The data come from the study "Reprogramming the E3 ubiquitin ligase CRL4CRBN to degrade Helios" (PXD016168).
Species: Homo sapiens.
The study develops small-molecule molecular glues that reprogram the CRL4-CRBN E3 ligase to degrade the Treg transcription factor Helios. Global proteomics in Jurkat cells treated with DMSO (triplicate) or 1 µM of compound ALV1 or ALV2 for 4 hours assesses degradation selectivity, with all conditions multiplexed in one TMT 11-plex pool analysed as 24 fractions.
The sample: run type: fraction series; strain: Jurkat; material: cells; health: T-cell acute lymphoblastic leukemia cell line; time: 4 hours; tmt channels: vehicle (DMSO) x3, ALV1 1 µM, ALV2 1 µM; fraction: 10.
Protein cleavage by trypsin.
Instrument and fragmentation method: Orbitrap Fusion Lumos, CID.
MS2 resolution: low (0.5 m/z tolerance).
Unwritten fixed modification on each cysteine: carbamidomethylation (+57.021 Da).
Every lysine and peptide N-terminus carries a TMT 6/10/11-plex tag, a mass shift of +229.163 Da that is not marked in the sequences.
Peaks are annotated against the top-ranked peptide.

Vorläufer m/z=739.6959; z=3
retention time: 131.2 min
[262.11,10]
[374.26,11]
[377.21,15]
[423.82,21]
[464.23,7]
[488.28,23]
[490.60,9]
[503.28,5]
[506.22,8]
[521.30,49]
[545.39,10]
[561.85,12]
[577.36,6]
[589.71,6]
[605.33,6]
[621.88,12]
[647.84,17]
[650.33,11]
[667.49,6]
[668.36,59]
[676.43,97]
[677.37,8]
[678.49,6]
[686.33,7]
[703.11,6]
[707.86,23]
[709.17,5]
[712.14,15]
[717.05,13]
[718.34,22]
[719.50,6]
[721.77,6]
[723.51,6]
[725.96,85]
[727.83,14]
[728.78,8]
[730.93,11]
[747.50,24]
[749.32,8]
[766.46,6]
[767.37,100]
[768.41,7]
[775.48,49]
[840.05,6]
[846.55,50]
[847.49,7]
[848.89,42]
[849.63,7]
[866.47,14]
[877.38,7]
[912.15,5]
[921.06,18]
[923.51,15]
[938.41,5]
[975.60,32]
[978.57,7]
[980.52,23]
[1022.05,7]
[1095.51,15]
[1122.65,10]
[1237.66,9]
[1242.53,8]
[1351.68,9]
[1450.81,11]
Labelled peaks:
262.11	y2
377.21	y3
464.23	y4
521.30	y5
668.36	y6
767.37	y7
866.47	y8
923.51	y9
980.52	y10
490.60	y10(2+)
1095.51	y11
1242.53	y12
621.88	y12(2+)
686.33	y13(2+)
545.39	b3
747.50	b5
374.26	b5(2+)
846.55	b6
423.82	b6(2+)
975.60	b7
1122.65	b8
561.85	b8(2+)
1237.66	b9
647.84	b10(2+)
1351.68	b11
1450.81	b12
725.96	b12(2+)
775.48	b13(2+)
848.89	b14(2+)
921.06	b16(2+)
978.57	b17(2+)
1022.05	b18(2+)
503.28	y5-H2O
650.33	y6-H2O
749.32	y7-H2O
667.49	b11-H2O(2+)
717.05	b12-H2O(2+)
766.46	b13-H2O(2+)
840.05	b14-H2O(2+)
912.15	b16-H2O(2+)
676.43	b4 or b11(2+)
768.41	y7 M+1
847.49	b6 M+1
Assignment: TTIMAVEFDGGVVM(+15.99)GSDSR - 99%
Chemical formula: C90[13C]4H154N23[15N]O33S2; Mass error: +0.1 ppm; Explained intensity: 82%; Bond coverage: 15 of 18; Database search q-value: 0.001; Protein: Proteasome subunit beta type-9 (PSMB9, P28065); Protein positions: 21-39; Species: Homo sapiens; Neutral mass: 2216.066 Da